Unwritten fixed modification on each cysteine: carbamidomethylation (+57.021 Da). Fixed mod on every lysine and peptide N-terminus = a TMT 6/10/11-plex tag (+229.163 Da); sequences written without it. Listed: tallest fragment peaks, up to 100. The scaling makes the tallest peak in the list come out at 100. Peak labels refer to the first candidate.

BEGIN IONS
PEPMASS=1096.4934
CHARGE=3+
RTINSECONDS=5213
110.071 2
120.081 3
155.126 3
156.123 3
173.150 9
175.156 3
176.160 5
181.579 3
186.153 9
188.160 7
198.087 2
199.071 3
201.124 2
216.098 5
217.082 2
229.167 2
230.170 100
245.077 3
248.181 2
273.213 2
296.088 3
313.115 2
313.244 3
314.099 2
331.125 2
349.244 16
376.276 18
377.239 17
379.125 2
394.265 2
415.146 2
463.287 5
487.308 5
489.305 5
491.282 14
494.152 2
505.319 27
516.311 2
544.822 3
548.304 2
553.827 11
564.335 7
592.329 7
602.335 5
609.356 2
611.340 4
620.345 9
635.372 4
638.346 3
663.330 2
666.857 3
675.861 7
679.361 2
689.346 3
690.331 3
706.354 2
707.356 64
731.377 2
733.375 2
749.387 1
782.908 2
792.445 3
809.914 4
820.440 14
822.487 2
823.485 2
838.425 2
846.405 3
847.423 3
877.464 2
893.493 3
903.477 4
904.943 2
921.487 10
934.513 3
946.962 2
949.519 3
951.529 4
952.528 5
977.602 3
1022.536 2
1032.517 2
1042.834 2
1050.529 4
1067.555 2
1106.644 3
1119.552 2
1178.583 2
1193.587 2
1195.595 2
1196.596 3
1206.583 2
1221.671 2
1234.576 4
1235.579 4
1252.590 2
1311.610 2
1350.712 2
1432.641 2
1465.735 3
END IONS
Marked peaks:
* 376.276 = y1
* 505.319 = y2
* 620.345 = y3
* 977.602 = y4
* 489.305 = y4++
* 1106.644 = y5
* 553.827 = y5++
* 1221.671 = y6
* 611.340 = y6++
* 1350.712 = y7
* 675.861 = y7++
* 1465.735 = y8
* 733.375 = y8++
* 782.908 = y9++
* 847.423 = y10++
* 904.943 = y11++
* 377.239 = b1
* 491.282 = b2
* 592.329 = b3
* 707.356 = b4
* 820.440 = b5
* 921.487 = b6
* 1050.529 = b7
* 487.308 = y2-H2O
* 602.335 = y3-H2O
* 544.822 = y5-H2O++
* 666.857 = y7-H2O++
* 838.425 = y10-H2O++
* 689.346 = b4-H2O
* 690.331 = b4-NH3
* 903.477 = b6-H2O
* 1032.517 = b7-H2O
* 1119.552 = b8-H3PO4
* 1234.576 = b9-H3PO4
* 349.244 = a1
* 463.287 = a2
* 564.335 = a3
* 679.361 = a4
* 792.445 = a5
* 893.493 = a6
* 1022.536 = a7
* 198.087 = int(NT-H2O)
* 199.071 = int(TD-H2O)
* 216.098 = int(NT)
* 217.082 = int(TD)
* 245.077 = int(DE)
* 313.115 = int(NTD-H2O)
* 331.125 = int(NTD)
* 731.377 = int(EDEK)
* 120.081 = immonium F
* 230.170 = whole tag
* 1235.579 = b9-H3PO4 isotope
Suggested sequence: FNTDLTES[Phospho]DM[Oxidation]DEVDEDEKDEK (0.99)
Theoretical neutral mass: 3286.4568 Da | Error: +0.5 ppm | Share of listed intensity explained: 76% | Bonds covered: 18 of 20 | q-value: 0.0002 | Neutral mass: 3286.458 Da

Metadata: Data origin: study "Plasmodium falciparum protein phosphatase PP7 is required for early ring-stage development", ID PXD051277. Sampled organism(s): Plasmodium falciparum 3D7. Experimental condition: strain: 3D7 DiCre PP7-HA:loxP; material: schizonts (saponin-lysed parasite pellet); medium: RPMI 1640 with Albumax II in human erythrocytes; extract: SMOAC phosphopeptide enrichment, basic reversed-phase fractionation; tmt channels: vehicle (DMSO) vs rapamycin-induced PP7 disruption, 5 each; fraction: fraction 4. Digestion protease: trypsin. Data were collected with HCD fragmentation on Orbitrap Eclipse.